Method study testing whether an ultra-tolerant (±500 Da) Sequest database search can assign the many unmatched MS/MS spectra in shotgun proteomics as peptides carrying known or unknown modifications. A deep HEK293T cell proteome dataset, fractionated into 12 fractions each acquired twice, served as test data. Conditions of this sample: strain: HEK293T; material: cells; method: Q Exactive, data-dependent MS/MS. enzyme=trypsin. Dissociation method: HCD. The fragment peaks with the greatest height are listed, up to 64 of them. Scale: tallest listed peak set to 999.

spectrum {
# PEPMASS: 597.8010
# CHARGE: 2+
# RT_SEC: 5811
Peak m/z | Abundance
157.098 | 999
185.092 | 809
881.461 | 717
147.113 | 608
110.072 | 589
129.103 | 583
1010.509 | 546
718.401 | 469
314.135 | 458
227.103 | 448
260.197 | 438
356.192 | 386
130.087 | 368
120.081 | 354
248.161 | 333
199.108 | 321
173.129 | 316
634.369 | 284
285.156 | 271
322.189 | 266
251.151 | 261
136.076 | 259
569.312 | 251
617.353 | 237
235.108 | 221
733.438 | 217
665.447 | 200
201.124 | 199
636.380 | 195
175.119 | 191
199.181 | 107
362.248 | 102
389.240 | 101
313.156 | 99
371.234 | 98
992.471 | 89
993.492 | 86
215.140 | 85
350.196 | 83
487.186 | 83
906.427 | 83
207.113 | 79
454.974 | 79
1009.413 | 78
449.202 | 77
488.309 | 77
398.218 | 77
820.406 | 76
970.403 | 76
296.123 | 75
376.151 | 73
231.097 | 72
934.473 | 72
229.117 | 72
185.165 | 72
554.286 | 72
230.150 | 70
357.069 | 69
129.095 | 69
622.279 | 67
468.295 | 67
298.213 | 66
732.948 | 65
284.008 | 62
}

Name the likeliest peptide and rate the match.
{"SPEYTEVELK": 0.99}

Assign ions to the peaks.
y1-H2O at 129.103; y1-NH3 at 130.087; Y immonium at 136.076; y1 at 147.113; a2 at 157.098; b2 at 185.092; int. PE-CO at 199.108; int. EV-CO at 201.124; int. PE at 227.103; int. EV at 229.117; int. TE at 231.097; y2 at 260.197; b3-H2O at 296.123; b3 at 314.135; y3-H2O at 371.234; y3 at 389.240; y4 at 488.309; y9++ at 554.286; y5 at 617.353; y6 at 718.401; y7 at 881.461; y8 at 1010.509